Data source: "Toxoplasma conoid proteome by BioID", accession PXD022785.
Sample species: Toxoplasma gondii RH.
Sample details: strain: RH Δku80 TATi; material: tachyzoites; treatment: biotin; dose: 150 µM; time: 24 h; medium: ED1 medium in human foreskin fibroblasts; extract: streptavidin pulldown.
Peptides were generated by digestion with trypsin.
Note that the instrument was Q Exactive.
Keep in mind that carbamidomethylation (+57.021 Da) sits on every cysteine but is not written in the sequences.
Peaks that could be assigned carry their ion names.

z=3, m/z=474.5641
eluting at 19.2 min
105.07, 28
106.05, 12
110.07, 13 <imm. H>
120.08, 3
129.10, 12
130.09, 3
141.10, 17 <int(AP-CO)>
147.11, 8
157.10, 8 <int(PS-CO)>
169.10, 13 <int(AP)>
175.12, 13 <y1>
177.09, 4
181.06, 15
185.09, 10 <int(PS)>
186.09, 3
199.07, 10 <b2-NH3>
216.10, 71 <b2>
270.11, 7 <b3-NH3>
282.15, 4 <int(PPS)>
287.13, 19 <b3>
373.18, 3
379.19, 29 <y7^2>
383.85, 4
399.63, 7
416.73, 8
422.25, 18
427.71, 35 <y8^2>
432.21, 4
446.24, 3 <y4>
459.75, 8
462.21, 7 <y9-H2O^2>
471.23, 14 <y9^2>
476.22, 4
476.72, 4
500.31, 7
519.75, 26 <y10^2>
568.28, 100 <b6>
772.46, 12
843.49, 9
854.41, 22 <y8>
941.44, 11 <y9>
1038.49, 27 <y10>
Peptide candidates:
#1 SQAPPSPSSHAAER (confident)
Modified residues: none
Chemical formula: C58H92N20O22
Theoretical neutral mass: 1420.6695 Da
Precursor mass error: +0.7 ppm
Cleavages seen: 8 of 13
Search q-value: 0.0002
Source protein: Transmembrane protein (TGRH88_060170, A0A7J6JUG6)
Taxon: Toxoplasma gondii
Order not fixed by the main ion series: S1-Q2, S8-H10, A11-E13